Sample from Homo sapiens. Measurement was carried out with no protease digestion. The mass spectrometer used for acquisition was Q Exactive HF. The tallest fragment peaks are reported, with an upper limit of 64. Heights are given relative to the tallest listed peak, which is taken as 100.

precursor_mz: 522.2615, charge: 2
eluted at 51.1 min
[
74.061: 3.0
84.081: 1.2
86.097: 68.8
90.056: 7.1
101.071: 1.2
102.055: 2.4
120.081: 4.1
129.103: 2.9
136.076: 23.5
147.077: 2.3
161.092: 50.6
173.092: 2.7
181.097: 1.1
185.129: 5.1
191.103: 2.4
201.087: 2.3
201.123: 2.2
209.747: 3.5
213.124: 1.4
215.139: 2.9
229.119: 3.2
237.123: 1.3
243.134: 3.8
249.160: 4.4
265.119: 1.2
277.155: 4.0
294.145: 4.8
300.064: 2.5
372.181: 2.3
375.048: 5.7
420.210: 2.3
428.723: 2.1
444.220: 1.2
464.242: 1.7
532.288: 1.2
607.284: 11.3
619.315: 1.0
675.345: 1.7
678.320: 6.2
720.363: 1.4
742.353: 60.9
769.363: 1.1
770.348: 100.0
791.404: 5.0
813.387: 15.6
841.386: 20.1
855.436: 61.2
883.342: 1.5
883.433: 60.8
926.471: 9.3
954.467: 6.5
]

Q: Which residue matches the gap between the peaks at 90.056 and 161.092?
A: Observed difference: 71.036. Matching residue: alanine (A). Residue mass: 71.037.

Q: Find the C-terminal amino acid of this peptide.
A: A = alanine.

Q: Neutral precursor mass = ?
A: First m/z − 1.00728, then × 2: 1042.508 Da.

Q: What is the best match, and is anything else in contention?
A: GERTYYIAA
Confidence: 98%

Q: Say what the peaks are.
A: T immonium at 74.061, L/I immonium at 86.097, y1 at 90.056, E immonium at 102.055, Y immonium at 136.076, y2 at 161.092, internal IA at 185.129, internal TY-CO at 237.123, internal YI-CO at 249.160, internal TY at 265.119, internal YI at 277.155, b4 at 444.220, b5 at 607.284, a6 at 742.353, b6 at 770.348, a7 at 855.436, b7 at 883.433, a8 at 926.471, b8 at 954.467

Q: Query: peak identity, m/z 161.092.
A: The ion y2 accounts for m/z 161.092: the last 2 residues (AA), charge 1+.

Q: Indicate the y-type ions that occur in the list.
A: y1 and y2.

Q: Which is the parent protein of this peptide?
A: Ceruloplasmin (CP, P00450), residues 730 to 738.

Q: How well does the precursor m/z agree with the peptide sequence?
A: Taking 522.2615 as the calculated m/z, the error equals +0.1 ppm.